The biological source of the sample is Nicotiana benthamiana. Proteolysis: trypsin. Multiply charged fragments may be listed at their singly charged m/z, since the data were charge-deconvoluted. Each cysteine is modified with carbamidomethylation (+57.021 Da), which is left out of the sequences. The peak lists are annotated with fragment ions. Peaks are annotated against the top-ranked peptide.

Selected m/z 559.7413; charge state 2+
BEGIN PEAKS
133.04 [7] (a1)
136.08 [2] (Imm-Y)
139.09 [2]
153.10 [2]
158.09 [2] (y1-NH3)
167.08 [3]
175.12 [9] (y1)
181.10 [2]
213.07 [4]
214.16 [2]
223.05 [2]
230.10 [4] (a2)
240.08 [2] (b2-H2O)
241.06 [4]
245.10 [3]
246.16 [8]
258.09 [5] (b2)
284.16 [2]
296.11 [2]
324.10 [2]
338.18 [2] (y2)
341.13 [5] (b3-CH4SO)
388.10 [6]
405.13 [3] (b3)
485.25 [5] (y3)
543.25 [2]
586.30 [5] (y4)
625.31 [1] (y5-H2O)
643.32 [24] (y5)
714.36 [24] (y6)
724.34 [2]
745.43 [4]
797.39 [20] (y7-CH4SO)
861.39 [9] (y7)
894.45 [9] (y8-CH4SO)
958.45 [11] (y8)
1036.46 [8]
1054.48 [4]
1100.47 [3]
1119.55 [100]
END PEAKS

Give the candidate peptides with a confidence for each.
* CPM(ox)AGTFYR | 0.99

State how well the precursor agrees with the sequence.
The mass error is -0.4 ppm, as the calculated m/z is 559.7415.

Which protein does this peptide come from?
Biotin carboxyl carrier protein of acetyl-CoA carboxylase (LOC104211915, A0A1U7UYW6, Nicotiana sylvestris), residues 212 to 220; number of other genes with the same peptide: 6.

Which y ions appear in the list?
y1, y2, y3, y4, y5, y6, y7 and y8.

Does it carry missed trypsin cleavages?
None were missed.